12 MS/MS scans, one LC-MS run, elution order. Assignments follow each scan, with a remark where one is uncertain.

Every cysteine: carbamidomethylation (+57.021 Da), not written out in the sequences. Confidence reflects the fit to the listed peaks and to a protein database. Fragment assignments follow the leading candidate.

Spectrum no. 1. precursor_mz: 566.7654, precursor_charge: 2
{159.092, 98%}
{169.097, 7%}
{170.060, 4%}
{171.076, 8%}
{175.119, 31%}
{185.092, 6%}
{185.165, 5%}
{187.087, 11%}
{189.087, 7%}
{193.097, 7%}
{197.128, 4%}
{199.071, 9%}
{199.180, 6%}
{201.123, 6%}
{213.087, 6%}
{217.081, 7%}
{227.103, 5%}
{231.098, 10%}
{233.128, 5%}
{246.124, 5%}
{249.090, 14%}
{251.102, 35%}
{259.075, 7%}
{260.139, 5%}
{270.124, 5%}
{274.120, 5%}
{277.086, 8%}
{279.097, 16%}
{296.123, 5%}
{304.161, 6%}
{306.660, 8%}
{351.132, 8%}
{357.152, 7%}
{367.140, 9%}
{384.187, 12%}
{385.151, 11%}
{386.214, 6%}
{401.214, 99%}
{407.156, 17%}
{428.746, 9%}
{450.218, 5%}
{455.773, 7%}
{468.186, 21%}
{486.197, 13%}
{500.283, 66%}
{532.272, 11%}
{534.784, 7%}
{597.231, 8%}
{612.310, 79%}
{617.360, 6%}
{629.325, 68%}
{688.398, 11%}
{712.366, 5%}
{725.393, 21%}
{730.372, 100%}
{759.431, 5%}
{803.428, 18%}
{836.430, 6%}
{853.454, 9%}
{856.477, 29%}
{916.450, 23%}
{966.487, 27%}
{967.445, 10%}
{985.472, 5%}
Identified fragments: 159.092 is Imm-W, 175.119 is y1, 189.087 is a2, 197.128 is internal VP, 199.071 is b2-H2O, 213.087 is internal TE-H2O, 217.081 is b2, 227.103 is internal PE, 231.098 is internal TE, 246.124 is internal SW-CO, 274.120 is internal SW, 304.161 is y2, 384.187 is y3-NH3, 385.151 is b3-H2O, 401.214 is y3, 450.218 is y7-NH3 2+, 486.197 is b4-H2O, 500.283 is y4, 629.325 is y5, 712.366 is y6-H2O, 730.372 is y6, 916.450 is y7, 985.472 is y8-H2O
Peptide matches:
- ESWTEVPER	very high
Modified residues: none
Error: -3.0 ppm
Bond coverage: 7 of 8

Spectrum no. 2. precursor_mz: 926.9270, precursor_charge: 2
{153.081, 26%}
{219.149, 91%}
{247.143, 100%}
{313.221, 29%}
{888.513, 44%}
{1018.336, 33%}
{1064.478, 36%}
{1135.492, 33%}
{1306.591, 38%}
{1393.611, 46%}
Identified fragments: 219.149 is a2, 247.143 is b2, 1064.478 is y10, 1135.492 is y11, 1306.591 is y13, 1393.611 is y14
Peptide matches:
- FVVNSGNANCGTGEEGIK	high
Modified residues: only the fixed ones
Error: -1.4 ppm
Bond coverage: 5 of 17

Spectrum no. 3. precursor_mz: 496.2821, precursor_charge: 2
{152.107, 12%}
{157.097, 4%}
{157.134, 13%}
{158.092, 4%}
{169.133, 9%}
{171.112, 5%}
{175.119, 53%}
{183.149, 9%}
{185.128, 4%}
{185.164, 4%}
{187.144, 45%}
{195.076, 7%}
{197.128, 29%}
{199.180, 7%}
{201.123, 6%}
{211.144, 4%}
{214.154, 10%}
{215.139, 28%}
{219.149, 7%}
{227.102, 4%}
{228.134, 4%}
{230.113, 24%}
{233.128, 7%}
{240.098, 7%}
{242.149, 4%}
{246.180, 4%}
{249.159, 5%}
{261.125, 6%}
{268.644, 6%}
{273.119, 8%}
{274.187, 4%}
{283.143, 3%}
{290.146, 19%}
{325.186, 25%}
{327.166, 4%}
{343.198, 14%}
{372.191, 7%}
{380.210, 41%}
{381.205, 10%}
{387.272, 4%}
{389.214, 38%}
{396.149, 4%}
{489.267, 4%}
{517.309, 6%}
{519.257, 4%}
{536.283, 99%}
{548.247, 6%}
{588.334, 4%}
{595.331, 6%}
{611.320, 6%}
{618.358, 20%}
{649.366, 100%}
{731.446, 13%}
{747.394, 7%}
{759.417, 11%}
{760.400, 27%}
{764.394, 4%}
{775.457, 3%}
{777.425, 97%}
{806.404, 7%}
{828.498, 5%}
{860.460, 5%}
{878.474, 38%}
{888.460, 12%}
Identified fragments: 158.092 is y1-NH3, 175.119 is y1, 187.144 is a2, 197.128 is b2-H2O, 214.154 is internal QL-CO, 215.139 is b2, 230.113 is internal TQ, 242.149 is internal QL, 268.644 is y4 2+, 273.119 is y2-NH3, 290.146 is y2, 325.186 is y5 2+, 343.198 is b3, 372.191 is y3-NH3, 380.210 is y6-H2O 2+, 389.214 is y3, 519.257 is y4-NH3, 536.283 is y4, 649.366 is y5, 759.417 is y6-H2O, 760.400 is y6-NH3, 777.425 is y6, 860.460 is y7-H2O, 878.474 is y7
Peptide matches:
- LTQLFVDR	very high
Modified residues: none
Error: -0.2 ppm
Bond coverage: 7 of 7

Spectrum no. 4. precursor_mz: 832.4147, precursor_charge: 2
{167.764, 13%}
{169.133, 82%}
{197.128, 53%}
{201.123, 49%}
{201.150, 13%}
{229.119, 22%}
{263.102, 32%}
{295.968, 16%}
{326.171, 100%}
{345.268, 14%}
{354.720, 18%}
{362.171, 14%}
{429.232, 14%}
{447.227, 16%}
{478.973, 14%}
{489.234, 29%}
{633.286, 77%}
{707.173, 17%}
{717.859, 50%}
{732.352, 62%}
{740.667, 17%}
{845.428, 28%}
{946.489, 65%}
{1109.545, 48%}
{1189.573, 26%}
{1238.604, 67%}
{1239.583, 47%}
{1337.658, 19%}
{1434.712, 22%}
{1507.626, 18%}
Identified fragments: 169.133 is internal VP-CO, 197.128 is internal VP, 201.123 is a2, 229.119 is b2, 326.171 is b3, 447.227 is y4, 489.234 is internal PVEY, 633.286 is y6, 717.859 is y13 2+, 732.352 is y7, 845.428 is y8, 946.489 is y9, 1109.545 is y10, 1238.604 is y11, 1337.658 is y12, 1434.712 is y13
Peptide matches:
- EVPVEYTIVGEGNEK isolated at M+1	very high
Modified residues: none
Bond coverage: 9 of 14

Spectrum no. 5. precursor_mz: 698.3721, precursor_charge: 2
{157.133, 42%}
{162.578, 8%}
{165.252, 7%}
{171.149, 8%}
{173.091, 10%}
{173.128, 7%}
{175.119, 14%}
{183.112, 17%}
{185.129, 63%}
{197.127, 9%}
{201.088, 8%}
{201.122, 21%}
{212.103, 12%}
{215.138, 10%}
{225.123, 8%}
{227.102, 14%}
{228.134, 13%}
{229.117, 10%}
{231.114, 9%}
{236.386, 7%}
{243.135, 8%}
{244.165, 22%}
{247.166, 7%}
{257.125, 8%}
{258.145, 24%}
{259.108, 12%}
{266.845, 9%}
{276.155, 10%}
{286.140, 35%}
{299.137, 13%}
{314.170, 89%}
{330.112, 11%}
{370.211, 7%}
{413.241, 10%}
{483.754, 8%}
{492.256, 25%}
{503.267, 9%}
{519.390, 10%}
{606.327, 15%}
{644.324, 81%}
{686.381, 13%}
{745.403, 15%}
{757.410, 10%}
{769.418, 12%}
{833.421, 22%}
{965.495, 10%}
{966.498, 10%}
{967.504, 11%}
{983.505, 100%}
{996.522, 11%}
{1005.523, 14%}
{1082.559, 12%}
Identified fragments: 157.133 is a2, 185.129 is b2, 197.127 is internal VP, 201.122 is internal EV-CO, 215.138 is internal LE-CO, 225.123 is internal LE-H2O, 227.102 is internal PE, 229.117 is internal EV, 243.135 is internal LE, 286.140 is internal PST, 314.170 is b3, 413.241 is b4, 492.256 is y9 2+, 644.324 is y6, 757.410 is y7, 965.495 is y9-H2O, 966.498 is y9-H2O isotope, 967.504 is y9-H2O 2nd isotope, 983.505 is y9
Peptide matches:
- ALEVPELPPSTDK	high
Modified residues: none
Error: +0.2 ppm
Bond coverage: 5 of 12

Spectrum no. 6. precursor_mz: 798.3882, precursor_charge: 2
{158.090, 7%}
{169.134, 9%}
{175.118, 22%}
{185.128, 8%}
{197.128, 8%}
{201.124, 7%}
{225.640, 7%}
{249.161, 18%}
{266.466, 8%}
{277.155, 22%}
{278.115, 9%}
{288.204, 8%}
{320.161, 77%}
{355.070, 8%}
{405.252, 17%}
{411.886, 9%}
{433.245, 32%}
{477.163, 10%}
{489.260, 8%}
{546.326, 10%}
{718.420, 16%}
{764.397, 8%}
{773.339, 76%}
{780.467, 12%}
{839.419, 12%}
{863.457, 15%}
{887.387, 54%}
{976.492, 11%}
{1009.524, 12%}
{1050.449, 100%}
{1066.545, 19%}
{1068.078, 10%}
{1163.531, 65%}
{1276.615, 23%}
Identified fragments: 158.090 is y1-NH3, 175.118 is y1, 249.161 is internal YI-CO, 277.155 is internal YI, 278.115 is internal YN, 320.161 is b3, 405.252 is a4, 433.245 is b4, 546.326 is b5, 773.339 is y6, 887.387 is y7, 1050.449 is y8, 1163.531 is y9, 1276.615 is y10
Peptide matches:
- GVYILYNPEENER	very high
Modified residues: none
Error: -0.6 ppm
Bond coverage: 6 of 12

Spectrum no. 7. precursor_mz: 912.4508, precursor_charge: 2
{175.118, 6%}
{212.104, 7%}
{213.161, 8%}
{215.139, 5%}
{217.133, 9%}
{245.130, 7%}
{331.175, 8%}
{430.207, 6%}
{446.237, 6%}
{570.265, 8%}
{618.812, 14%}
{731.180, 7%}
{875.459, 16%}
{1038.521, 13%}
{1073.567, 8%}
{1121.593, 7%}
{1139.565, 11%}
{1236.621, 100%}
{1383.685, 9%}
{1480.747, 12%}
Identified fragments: 175.118 is y1, 212.104 is b3-H2O, 215.139 is internal TL, 217.133 is internal PF-CO, 245.130 is internal PF, 446.237 is y4, 570.265 is b7-H2O, 618.812 is y11 2+, 875.459 is y8, 1038.521 is y9, 1139.565 is y10, 1236.621 is y11, 1383.685 is y12, 1480.747 is y13
Peptide matches:
- ASAGGPFPTYSTLQGVDR	high
Modified residues: none
Error: +1.1 ppm
Bond coverage: 8 of 17

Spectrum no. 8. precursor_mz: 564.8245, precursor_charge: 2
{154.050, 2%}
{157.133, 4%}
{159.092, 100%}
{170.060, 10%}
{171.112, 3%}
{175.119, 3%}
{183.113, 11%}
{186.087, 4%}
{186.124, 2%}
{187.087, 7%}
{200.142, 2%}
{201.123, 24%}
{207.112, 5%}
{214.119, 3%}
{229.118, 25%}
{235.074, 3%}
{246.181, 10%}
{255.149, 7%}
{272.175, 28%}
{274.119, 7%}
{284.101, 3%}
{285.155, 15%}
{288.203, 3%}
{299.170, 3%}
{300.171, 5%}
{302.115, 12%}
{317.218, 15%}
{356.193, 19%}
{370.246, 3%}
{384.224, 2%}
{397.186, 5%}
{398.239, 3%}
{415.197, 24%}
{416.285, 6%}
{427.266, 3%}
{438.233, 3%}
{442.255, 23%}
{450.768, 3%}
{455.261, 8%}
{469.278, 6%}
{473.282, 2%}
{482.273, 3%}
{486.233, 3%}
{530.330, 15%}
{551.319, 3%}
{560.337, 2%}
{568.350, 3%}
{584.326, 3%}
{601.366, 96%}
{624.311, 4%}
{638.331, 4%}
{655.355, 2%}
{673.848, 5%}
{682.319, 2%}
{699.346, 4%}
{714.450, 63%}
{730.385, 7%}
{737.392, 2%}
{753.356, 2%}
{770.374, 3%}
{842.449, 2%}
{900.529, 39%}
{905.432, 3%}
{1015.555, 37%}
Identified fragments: 159.092 is Imm-W, 171.112 is internal VA, 186.087 is internal AN, 186.124 is internal NV-CO, 201.123 is a2, 214.119 is internal NV, 229.118 is b2, 246.181 is y2, 272.175 is internal WI-CO, 274.119 is internal DW-CO, 285.155 is internal ANV, 299.170 is internal IAN, 300.171 is internal WI, 302.115 is internal DW, 317.218 is y3, 356.193 is internal ANVA, 384.224 is internal NVAV, 397.186 is b3-H2O, 398.239 is internal IANV, 415.197 is b3, 416.285 is y4, 442.255 is y8-NH3 2+, 450.768 is y8 2+, 486.233 is internal DWIA, 530.330 is y5, 601.366 is y6, 714.450 is y7, 900.529 is y8, 1015.555 is y9
Peptide matches:
- IDWIANVAVK	very high
Modified residues: none
Error: +0.5 ppm
Bond coverage: 8 of 9

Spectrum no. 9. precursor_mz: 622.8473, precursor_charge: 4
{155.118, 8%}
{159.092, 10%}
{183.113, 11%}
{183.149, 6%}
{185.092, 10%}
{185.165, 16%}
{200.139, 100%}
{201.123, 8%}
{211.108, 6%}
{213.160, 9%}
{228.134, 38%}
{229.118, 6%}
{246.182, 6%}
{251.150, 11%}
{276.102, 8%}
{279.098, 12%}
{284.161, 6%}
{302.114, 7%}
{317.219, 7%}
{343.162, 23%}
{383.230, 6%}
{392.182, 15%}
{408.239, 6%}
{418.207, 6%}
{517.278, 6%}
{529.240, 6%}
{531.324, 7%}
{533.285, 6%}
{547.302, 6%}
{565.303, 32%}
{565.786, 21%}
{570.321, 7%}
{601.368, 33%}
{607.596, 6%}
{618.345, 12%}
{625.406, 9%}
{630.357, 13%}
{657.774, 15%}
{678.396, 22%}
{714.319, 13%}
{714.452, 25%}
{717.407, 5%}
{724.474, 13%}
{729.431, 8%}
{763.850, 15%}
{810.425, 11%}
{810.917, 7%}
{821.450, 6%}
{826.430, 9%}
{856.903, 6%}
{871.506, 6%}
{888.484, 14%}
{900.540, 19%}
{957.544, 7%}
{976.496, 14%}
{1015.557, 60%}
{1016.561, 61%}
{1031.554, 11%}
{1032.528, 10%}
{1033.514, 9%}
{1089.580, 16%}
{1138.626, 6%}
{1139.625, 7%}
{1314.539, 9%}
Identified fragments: 276.102 is b3, 618.345 is y6, 717.407 is y7, 888.484 is y17 2+, 976.496 is y10, 1089.580 is y11
Peptide matches:
- M(+15.99)GALPVKPELPHILGSDVSGVVEK	moderate

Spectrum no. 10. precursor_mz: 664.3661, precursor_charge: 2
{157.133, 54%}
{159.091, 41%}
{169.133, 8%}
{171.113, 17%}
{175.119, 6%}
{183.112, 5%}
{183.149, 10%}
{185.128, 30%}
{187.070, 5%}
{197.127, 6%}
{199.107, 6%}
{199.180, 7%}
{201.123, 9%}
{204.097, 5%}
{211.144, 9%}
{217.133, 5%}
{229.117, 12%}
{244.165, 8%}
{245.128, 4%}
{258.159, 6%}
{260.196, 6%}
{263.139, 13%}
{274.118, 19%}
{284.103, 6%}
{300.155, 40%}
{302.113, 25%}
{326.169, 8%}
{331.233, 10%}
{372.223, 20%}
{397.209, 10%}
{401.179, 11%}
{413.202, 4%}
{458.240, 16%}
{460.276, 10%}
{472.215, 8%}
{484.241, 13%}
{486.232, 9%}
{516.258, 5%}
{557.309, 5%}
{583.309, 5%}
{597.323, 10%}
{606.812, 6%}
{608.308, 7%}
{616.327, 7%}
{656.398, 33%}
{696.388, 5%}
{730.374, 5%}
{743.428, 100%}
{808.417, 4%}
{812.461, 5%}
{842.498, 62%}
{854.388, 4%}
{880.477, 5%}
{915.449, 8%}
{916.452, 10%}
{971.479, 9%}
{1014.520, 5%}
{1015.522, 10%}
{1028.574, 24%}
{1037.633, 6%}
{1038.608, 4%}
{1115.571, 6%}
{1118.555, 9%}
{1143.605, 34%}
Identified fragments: 157.133 is a2, 159.091 is Imm-W, 169.133 is internal PV-CO, 185.128 is b2, 197.127 is internal PV, 201.123 is internal LD-CO, 229.117 is internal LD, 260.196 is y2, 274.118 is internal DW-CO, 300.155 is b3, 302.113 is internal DW, 326.169 is internal PVE, 331.233 is y3, 397.209 is internal PVEA, 401.179 is internal DWV, 413.202 is internal SPVE, 458.240 is a4, 460.276 is y4, 486.232 is b4, 656.398 is y6, 743.428 is y7, 842.498 is y8, 1028.574 is y9, 1143.605 is y10
Peptide matches:
- ALDWVSPVEALK	very high
Modified residues: none
Error: -0.5 ppm
Bond coverage: 8 of 11

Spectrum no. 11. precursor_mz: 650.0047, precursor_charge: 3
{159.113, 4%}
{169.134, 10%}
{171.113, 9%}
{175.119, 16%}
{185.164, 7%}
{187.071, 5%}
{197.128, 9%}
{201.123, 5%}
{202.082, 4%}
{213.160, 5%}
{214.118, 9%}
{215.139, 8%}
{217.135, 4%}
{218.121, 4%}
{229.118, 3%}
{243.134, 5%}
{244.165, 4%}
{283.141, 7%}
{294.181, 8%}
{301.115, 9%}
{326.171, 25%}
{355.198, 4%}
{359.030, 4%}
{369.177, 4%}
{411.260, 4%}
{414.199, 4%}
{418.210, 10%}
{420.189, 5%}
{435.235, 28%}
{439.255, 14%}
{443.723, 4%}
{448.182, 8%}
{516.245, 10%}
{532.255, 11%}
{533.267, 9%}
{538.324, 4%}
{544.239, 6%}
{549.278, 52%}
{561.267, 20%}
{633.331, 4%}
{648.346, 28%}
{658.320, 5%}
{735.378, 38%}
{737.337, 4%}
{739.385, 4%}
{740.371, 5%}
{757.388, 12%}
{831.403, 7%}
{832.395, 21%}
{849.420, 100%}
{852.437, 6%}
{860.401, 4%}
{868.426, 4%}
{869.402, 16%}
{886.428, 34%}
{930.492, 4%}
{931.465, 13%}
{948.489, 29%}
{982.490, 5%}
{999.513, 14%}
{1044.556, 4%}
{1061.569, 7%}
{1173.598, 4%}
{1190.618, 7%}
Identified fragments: 169.134 is internal PV-CO, 171.113 is b2, 175.119 is y1, 185.164 is internal IV-CO, 187.071 is internal GE, 197.128 is internal PV, 201.123 is internal VE-CO, 202.082 is internal NS, 213.160 is internal IV, 214.118 is internal VN, 215.139 is internal EI-CO, 218.121 is y3 2+, 229.118 is internal VE, 243.134 is internal EI, 301.115 is internal GEN, 326.171 is internal PVE, 414.199 is b4, 418.210 is y3-NH3, 435.235 is y3, 439.255 is internal PVEI, 448.182 is internal GENF, 532.255 is y4-NH3, 538.324 is internal PVEIV, 544.239 is b5-NH3, 549.278 is y4, 561.267 is b5, 648.346 is y5, 658.320 is b6, 735.378 is y6, 757.388 is b7, 831.403 is y7-H2O, 832.395 is y7-NH3, 849.420 is y7, 868.426 is b8-H2O, 869.402 is b8-NH3, 886.428 is b8, 931.465 is y8-NH3, 948.489 is y8, 982.490 is b9-NH3, 999.513 is b9, 1044.556 is y9-NH3, 1061.569 is y9, 1173.598 is y10-NH3, 1190.618 is y10
Peptide matches:
- IGENFPVEIVNSVNPYR isolated at M+1	very high
Modified residues: none
Bond coverage: 13 of 16

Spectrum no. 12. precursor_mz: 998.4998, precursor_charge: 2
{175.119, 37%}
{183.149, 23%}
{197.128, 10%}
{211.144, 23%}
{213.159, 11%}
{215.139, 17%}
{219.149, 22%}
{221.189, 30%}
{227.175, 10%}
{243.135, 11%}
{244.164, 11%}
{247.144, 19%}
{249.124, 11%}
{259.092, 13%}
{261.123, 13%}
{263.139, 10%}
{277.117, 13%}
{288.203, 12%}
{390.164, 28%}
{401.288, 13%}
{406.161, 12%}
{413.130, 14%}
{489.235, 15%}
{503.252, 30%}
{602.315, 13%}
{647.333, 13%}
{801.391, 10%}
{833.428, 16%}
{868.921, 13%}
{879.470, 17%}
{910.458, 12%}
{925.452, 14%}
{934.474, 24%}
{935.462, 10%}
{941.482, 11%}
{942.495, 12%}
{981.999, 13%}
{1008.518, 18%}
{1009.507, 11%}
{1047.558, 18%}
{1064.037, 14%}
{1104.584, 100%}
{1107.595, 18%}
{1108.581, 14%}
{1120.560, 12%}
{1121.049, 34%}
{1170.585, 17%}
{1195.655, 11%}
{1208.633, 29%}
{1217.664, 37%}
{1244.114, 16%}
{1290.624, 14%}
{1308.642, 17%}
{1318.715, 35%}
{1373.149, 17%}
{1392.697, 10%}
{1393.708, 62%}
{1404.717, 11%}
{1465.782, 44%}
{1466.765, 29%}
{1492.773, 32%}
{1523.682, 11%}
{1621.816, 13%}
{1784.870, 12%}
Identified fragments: 175.119 is y1, 259.092 is b2, 413.130 is b4-H2O, 647.333 is y7, 833.428 is y9, 934.474 is y10, 1047.558 is y11, 1104.584 is y12, 1217.664 is y13, 1318.715 is y14, 1465.782 is y15
Peptide matches:
- EEDGVFTIGLTSVAAAMAGR isolated at M+1	very high
Modified residues: none
Bond coverage: 10 of 19

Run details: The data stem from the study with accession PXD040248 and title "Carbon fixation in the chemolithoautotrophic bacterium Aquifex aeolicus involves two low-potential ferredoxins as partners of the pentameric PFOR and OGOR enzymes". Sample source (organism): Aquifex aeolicus. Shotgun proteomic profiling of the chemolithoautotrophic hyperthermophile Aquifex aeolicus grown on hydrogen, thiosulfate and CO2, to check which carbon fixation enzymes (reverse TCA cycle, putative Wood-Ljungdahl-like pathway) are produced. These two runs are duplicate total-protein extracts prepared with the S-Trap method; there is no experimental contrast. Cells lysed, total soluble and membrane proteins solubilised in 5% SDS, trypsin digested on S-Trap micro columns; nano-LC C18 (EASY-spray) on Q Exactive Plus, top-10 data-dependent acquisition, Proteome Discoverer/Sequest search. Sample conditions: strain: VF5; material: cells; medium: SME mineral medium with thiosulfate under H2/CO2; time: late exponential phase; extract: total protein extract (5% SDS), S-Trap digestion. The proteins underwent trypsin digestion. Fragmentation | HCD.